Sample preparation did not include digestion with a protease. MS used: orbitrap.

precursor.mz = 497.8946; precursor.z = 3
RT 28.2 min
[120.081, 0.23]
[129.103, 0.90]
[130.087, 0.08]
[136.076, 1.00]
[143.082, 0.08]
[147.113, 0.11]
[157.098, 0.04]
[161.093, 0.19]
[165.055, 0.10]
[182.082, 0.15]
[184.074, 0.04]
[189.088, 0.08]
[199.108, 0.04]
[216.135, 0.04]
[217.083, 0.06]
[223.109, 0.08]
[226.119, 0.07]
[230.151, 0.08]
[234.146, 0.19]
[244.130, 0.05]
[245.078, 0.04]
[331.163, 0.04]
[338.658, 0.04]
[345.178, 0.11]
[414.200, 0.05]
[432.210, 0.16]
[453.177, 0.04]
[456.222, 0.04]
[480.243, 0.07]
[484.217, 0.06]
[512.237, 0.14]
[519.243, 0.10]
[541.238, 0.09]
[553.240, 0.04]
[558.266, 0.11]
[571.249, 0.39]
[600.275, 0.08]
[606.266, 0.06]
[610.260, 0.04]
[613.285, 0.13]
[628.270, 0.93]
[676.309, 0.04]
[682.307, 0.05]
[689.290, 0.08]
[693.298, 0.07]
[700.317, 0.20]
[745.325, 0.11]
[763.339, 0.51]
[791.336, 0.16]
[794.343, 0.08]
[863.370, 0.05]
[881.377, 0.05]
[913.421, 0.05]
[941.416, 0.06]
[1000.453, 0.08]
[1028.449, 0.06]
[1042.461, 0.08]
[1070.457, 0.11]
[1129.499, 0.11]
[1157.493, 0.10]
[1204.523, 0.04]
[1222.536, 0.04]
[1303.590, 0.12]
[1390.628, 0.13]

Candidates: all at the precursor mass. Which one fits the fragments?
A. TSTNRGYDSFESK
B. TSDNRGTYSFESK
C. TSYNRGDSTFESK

Option: C; peptide: TSYNRGDSTFESK. b and y ions with a match: 6 for A, 6 for B and 8 for C.

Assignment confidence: 0.99
Fragment matches:
136.076	immonium Y
129.103	y1-H2O
120.081	immonium F
234.146	y2
161.093	a2
1390.628	y12
1303.590	y11
1129.499	b10
147.113	y1
345.178	y3-H2O
189.088	b2
794.343	b7
130.087	y1-NH3
863.370	b8-H2O
881.377	b8
216.135	y2-H2O